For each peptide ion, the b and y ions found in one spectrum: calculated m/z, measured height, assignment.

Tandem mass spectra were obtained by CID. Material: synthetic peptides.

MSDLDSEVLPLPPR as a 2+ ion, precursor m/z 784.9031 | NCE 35
<pre>
272.172 = 1 [y(2)]
334.107 = 3 [b(3)]
369.224 = 78 [y(3)]
396.261 = 3 [y(7)²⁺]
447.191 = 4 [b(4)]
482.309 = 6 [y(4)]
504.298 = 9 [y(9)²⁺]
562.218 = 7 [b(5)]
579.361 = 100 [y(5)]
618.353 = 6 [y(11)²⁺]
649.250 = 18 [b(6)]
675.867 = 6 [y(12)²⁺]
692.445 = 37 [y(6)]
719.383 = 4 [y(13)²⁺]
778.292 = 2 [b(7)]
791.514 = 9 [y(7)]
877.361 = 25 [b(8)]
920.556 = 22 [y(8)]
990.445 = 65 [b(9)]
1007.588 = 11 [y(9)]
1087.498 = 5 [b(10)]
1122.615 = 8 [y(10)]
1200.582 = 81 [b(11)]
1235.699 = 3 [y(11)]
1297.634 = 3 [b(12)]
1350.726 = 1 [y(12)]
1394.687 = 1 [b(13)]
1437.758 = 1 [y(13)]
</pre>

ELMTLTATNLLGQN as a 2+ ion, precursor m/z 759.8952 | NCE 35
<pre>
243.134 = 42 [b(2)]
261.119 = 34 [y(2)]
318.141 = 6 [y(3)]
374.174 = 63 [b(3)]
431.225 = 8 [y(4)]
475.222 = 23 [b(4)]
544.309 = 58 [y(5)]
588.306 = 31 [b(5)]
658.352 = 100 [y(6)]
689.354 = 23 [b(6)]
830.437 = 12 [y(8)]
861.439 = 10 [b(8)]
931.484 = 15 [y(9)]
975.482 = 13 [b(9)]
1044.568 = 15 [y(10)]
1088.566 = 49 [b(10)]
1145.616 = 39 [y(11)]
1201.650 = 11 [b(11)]
1258.671 = 32 [b(12)]
1276.657 = 55 [y(12)]
1386.730 = 16 [b(13)]
</pre>

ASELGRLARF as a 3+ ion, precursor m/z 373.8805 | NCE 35
<pre>
159.076 = 9 [b(2)]
166.086 = 3 [y(1)]
197.116 = 1 [y(3)²⁺]
288.119 = 2 [b(3)]
307.666 = 1 [b(6)²⁺]
322.187 = 1 [y(2)]
331.708 = 1 [y(5)²⁺]
360.219 = 12 [y(6)²⁺]
364.208 = 1 [b(7)²⁺]
393.224 = 1 [y(3)]
401.203 = 2 [b(4)]
416.761 = 25 [y(7)²⁺]
458.225 = 1 [b(5)]
481.283 = 100 [y(8)²⁺]
506.309 = 1 [y(4)]
524.799 = 38 [y(9)²⁺]
614.326 = 1 [b(6)]
662.410 = 1 [y(5)]
727.410 = 1 [b(7)]
</pre>

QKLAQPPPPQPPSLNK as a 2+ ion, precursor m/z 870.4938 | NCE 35
<pre>
257.161 = 1 [b(2)]
261.156 = 1 [y(2)]
370.245 = 1 [b(3)]
374.240 = 1 [y(3)]
441.282 = 1 [b(4)]
461.272 = 1 [y(4)]
479.279 = 1 [b(9)²⁺]
489.274 = 1 [y(9)²⁺]
537.801 = 1 [y(10)²⁺]
543.309 = 1 [b(10)²⁺]
558.325 = 1 [y(5)]
569.341 = 10 [b(5)]
586.327 = 3 [y(11)²⁺]
591.835 = 1 [b(11)²⁺]
640.362 = 3 [b(12)²⁺]
650.356 = 2 [y(12)²⁺]
655.377 = 16 [y(6)]
666.393 = 2 [b(6)]
740.420 = 1 [b(14)²⁺]
742.417 = 2 [y(14)²⁺]
763.446 = 1 [b(7)]
783.436 = 1 [y(7)]
797.441 = 5 [b(15)²⁺]
806.464 = 8 [y(15)²⁺]
880.489 = 1 [y(8)]
957.552 = 1 [b(9)]
977.541 = 7 [y(9)]
1074.594 = 11 [y(10)]
1085.610 = 8 [b(10)]
1171.647 = 100 [y(11)]
1182.663 = 1 [b(11)]
1279.716 = 1 [b(12)]
1299.706 = 3 [y(12)]
1366.748 = 1 [b(13)]
1370.743 = 4 [y(13)]
1479.832 = 1 [b(14)]
1483.827 = 3 [y(14)]
1593.875 = 1 [b(15)]
1611.922 = 1 [y(15)]
</pre>

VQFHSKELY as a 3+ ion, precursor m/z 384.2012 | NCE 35
<pre>
182.081 = 20 [y(1)]
228.134 = 21 [b(2)]
256.634 = 8 [b(4)²⁺]
295.165 = 2 [y(2)]
300.150 = 1 [b(5)²⁺]
320.171 = 2 [y(5)²⁺]
364.198 = 1 [b(6)²⁺]
375.203 = 3 [b(3)]
388.701 = 2 [y(6)²⁺]
424.208 = 1 [y(3)]
428.719 = 3 [b(7)²⁺]
462.235 = 100 [y(7)²⁺]
485.261 = 31 [b(8)²⁺]
512.262 = 1 [b(4)]
526.264 = 73 [y(8)²⁺]
552.303 = 2 [y(4)]
599.294 = 1 [b(5)]
639.335 = 11 [y(5)]
727.389 = 1 [b(6)]
776.394 = 1 [y(6)]
856.431 = 1 [b(7)]
923.462 = 1 [y(7)]
</pre>

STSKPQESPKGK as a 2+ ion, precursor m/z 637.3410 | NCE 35
<pre>
189.087 = 1 [b(2)]
204.134 = 2 [y(2)]
332.229 = 3 [y(3)]
423.204 = 2 [b(8)²⁺]
429.282 = 10 [y(4)]
435.738 = 9 [y(8)²⁺]
471.730 = 2 [b(9)²⁺]
499.785 = 3 [y(9)²⁺]
516.314 = 15 [y(5)]
535.777 = 2 [b(10)²⁺]
543.301 = 27 [y(10)²⁺]
593.825 = 5 [y(11)²⁺]
629.325 = 4 [b(6)]
645.357 = 6 [y(6)]
758.368 = 9 [b(7)]
773.415 = 5 [y(7)]
845.400 = 4 [b(8)]
870.468 = 100 [y(8)]
998.563 = 4 [y(9)]
1070.548 = 9 [b(10)]
1085.595 = 5 [y(10)]
</pre>

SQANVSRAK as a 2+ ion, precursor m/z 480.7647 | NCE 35
<pre>
147.113 = 2 [y(1)]
216.098 = 54 [b(2)]
218.150 = 4 [y(2)]
231.145 = 1 [y(4)²⁺]
280.679 = 1 [y(5)²⁺]
287.135 = 21 [b(3)]
337.701 = 3 [y(6)²⁺]
372.193 = 4 [b(7)²⁺]
373.219 = 33 [y(7)²⁺]
374.251 = 10 [y(3)]
401.178 = 8 [b(4)]
437.249 = 16 [y(8)²⁺]
461.283 = 66 [y(4)]
500.246 = 11 [b(5)]
560.352 = 30 [y(5)]
587.278 = 1 [b(6)]
674.394 = 54 [y(6)]
743.379 = 9 [b(7)]
745.432 = 100 [y(7)]
814.417 = 14 [b(8)]
873.490 = 1 [y(8)]
</pre>

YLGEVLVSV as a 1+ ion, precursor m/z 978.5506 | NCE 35
<pre>
277.155 = 1 [b(2)]
304.187 = 1 [y(3)]
334.176 = 1 [b(3)]
417.271 = 1 [y(4)]
463.219 = 3 [b(4)]
516.339 = 3 [y(5)]
562.287 = 11 [b(5)]
645.382 = 3 [y(6)]
675.371 = 41 [b(6)]
702.403 = 2 [y(7)]
774.440 = 100 [b(7)]
815.487 = 1 [y(8)]
861.472 = 23 [b(8)]
</pre>

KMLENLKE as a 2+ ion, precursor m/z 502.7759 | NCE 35
<pre>
148.060 = 8 [y(1)]
252.145 = 1 [y(4)²⁺]
260.143 = 7 [b(2)]
276.155 = 19 [y(2)]
365.202 = 1 [b(6)²⁺]
373.208 = 12 [y(6)²⁺]
373.227 = 12 [b(3)]
389.239 = 6 [y(3)]
429.249 = 15 [b(7)²⁺]
438.728 = 26 [y(7)²⁺]
503.282 = 1 [y(4)]
616.312 = 8 [b(5)]
632.325 = 23 [y(5)]
729.396 = 100 [b(6)]
745.409 = 64 [y(6)]
857.491 = 42 [b(7)]
876.450 = 94 [y(7)]
</pre>

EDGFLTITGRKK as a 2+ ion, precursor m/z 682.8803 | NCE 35
<pre>
245.077 = 1 [b(2)]
275.208 = 2 [y(2)]
302.098 = 2 [b(3)]
351.735 = 1 [y(6)²⁺]
402.259 = 3 [y(7)²⁺]
431.309 = 11 [y(3)]
449.167 = 3 [b(4)]
458.801 = 7 [y(8)²⁺]
488.330 = 14 [y(4)]
532.335 = 5 [y(9)²⁺]
560.846 = 100 [y(10)²⁺]
562.251 = 4 [b(5)]
589.378 = 37 [y(5)]
609.828 = 25 [b(11)²⁺]
663.298 = 2 [b(6)]
702.462 = 25 [y(6)]
776.383 = 1 [b(7)]
803.510 = 50 [y(7)]
877.430 = 1 [b(8)]
916.594 = 21 [y(8)]
934.452 = 1 [b(9)]
1063.662 = 1 [y(9)]
1090.553 = 5 [b(10)]
1120.684 = 1 [y(10)]
1218.648 = 14 [b(11)]
1235.711 = 1 [y(11)]
</pre>

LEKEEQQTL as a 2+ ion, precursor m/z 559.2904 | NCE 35
<pre>
233.150 = 26 [y(2)]
243.134 = 30 [b(2)]
250.639 = 1 [b(4)²⁺]
315.161 = 1 [b(5)²⁺]
361.208 = 16 [y(3)]
371.229 = 8 [b(3)]
379.190 = 1 [b(6)²⁺]
438.227 = 3 [y(7)²⁺]
443.219 = 8 [b(7)²⁺]
489.267 = 18 [y(4)]
493.743 = 100 [b(8)²⁺]
500.271 = 12 [b(4)]
502.748 = 6 [y(8)²⁺]
618.309 = 4 [y(5)]
629.314 = 35 [b(5)]
747.352 = 13 [y(6)]
757.373 = 37 [b(6)]
875.447 = 57 [y(7)]
885.431 = 51 [b(7)]
986.479 = 12 [b(8)]
1004.490 = 6 [y(8)]
</pre>

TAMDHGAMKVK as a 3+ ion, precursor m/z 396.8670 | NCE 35
<pre>
147.113 = 1 [y(1)]
173.092 = 16 [b(2)]
246.181 = 1 [y(2)]
253.162 = 1 [y(4)²⁺]
278.613 = 1 [b(5)²⁺]
288.681 = 1 [y(5)²⁺]
304.133 = 1 [b(3)]
307.124 = 1 [b(6)²⁺]
317.191 = 1 [y(6)²⁺]
342.642 = 1 [b(7)²⁺]
374.276 = 1 [y(3)]
385.721 = 22 [y(7)²⁺]
408.162 = 1 [b(8)²⁺]
419.159 = 1 [b(4)]
443.234 = 6 [y(8)²⁺]
472.210 = 1 [b(9)²⁺]
505.317 = 2 [y(4)]
508.754 = 100 [y(9)²⁺]
521.744 = 6 [b(10)²⁺]
544.273 = 27 [y(10)²⁺]
556.218 = 1 [b(5)]
576.354 = 1 [y(5)]
613.240 = 1 [b(6)]
633.375 = 2 [y(6)]
684.277 = 1 [b(7)]
770.434 = 1 [y(7)]
815.317 = 1 [b(8)]
885.461 = 1 [y(8)]
943.412 = 1 [b(9)]
</pre>

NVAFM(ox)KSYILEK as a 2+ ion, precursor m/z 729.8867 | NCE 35
<pre>
214.119 = 5 [b(2)]
276.155 = 9 [y(2)]
285.156 = 12 [b(3)]
354.181 = 2 [b(6)²⁺]
376.713 = 1 [y(6)²⁺]
389.239 = 25 [y(3)]
432.224 = 4 [b(4)]
479.229 = 1 [b(8)²⁺]
502.324 = 6 [y(4)]
514.278 = 8 [y(8)²⁺]
535.771 = 1 [b(9)²⁺]
579.260 = 6 [b(5)]
587.812 = 20 [y(9)²⁺]
623.331 = 100 [y(10)²⁺]
656.834 = 2 [b(11)²⁺]
665.387 = 10 [y(5)]
672.865 = 17 [y(11)²⁺]
707.354 = 7 [b(6)]
752.419 = 24 [y(6)]
794.387 = 4 [b(7)]
880.514 = 18 [y(7)]
957.450 = 6 [b(8)]
1027.549 = 19 [y(8)]
1070.534 = 15 [b(9)]
1174.618 = 27 [y(9)]
1183.618 = 14 [b(10)]
1245.655 = 25 [y(10)]
1312.661 = 13 [b(11)]
1344.723 = 1 [y(11)]
</pre>

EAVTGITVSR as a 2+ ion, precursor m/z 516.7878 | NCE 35
<pre>
175.119 = 2 [y(1)]
201.087 = 7 [b(2)]
262.151 = 16 [y(2)]
288.179 = 1 [y(5)²⁺]
300.155 = 7 [b(3)]
361.219 = 16 [y(3)]
367.214 = 9 [y(7)²⁺]
401.203 = 6 [b(4)]
452.267 = 1 [y(9)²⁺]
458.225 = 2 [b(5)]
462.267 = 100 [y(4)]
571.309 = 8 [b(6)]
575.351 = 14 [y(5)]
632.373 = 42 [y(6)]
672.356 = 3 [b(7)]
733.420 = 40 [y(7)]
771.425 = 2 [b(8)]
832.489 = 8 [y(8)]
858.457 = 1 [b(9)]
903.526 = 1 [y(9)]
</pre>